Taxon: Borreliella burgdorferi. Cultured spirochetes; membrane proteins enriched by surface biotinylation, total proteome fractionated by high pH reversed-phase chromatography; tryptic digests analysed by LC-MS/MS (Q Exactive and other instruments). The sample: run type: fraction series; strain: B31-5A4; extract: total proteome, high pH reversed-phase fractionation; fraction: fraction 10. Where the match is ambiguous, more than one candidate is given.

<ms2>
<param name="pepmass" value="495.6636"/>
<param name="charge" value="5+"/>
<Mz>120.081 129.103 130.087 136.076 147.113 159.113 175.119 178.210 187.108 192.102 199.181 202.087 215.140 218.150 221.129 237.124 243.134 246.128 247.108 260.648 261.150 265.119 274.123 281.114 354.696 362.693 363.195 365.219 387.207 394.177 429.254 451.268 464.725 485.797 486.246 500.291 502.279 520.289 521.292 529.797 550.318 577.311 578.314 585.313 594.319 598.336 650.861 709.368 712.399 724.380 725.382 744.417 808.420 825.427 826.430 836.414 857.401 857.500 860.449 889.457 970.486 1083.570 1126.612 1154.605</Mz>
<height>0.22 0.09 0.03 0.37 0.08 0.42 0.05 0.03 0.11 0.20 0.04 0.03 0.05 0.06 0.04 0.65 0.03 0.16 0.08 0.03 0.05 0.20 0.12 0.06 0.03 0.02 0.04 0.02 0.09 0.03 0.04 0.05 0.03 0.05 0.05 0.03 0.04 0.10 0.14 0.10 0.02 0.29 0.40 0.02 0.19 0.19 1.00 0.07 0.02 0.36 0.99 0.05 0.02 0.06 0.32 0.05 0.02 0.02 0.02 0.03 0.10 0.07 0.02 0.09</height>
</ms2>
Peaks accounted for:
147.113 → y1 +K
218.150 → y2 +A
365.219 → y3 +F
502.279 → y4 +H
744.417 → y6 +NK
857.500 → y7 +L
429.254 → y7(2+)
485.797 → y8(2+) +L
550.318 → y9(2+) +E
274.123 → b2 +C(cam)I
387.207 → b3 +I
500.291 → b4 +I
129.103 → y1-H2O
130.087 → y1-NH3
598.336 → y10-H2O(2+)
246.128 → a2
825.427 → parent(3+)
120.081 → imm. F
Candidate: C(cam)IIIFNKEDQNELLNKHFAK, probability 0.99
Formula: C111H176N30O32S
Precursor error: +1.2 ppm
Measured neutral mass: 2473.282 Da